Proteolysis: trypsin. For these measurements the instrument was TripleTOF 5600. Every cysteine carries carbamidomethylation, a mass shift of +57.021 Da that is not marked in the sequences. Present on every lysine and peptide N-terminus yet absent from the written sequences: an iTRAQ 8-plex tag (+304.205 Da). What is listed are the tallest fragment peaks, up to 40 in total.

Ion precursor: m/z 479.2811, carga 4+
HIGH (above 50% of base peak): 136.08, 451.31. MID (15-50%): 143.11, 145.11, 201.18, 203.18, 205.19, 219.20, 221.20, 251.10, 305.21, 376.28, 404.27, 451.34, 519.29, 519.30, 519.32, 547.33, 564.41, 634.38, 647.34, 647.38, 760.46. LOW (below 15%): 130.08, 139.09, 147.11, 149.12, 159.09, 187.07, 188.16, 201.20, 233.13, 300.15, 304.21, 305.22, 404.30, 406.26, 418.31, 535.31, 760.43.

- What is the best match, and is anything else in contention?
  VDQLLADYQIK
How sure: 98%
Runners-up: n/a

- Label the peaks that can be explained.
  m/z 136.08: imm Y
m/z 451.31: y1
m/z 760.46: b4
m/z 519.30: b2
m/z 647.38: b3
m/z 564.41: y2
m/z 634.38: y8 2+
m/z 376.28: a1
m/z 300.15: internal-LAD

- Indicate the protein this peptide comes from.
  Complement C5 (C5, A0ABI7X0N2), residues 1447 to 1457.

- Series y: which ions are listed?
  y1, y2 and y8.

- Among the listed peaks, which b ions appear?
  b2, b3 and b4.

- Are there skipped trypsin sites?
  No.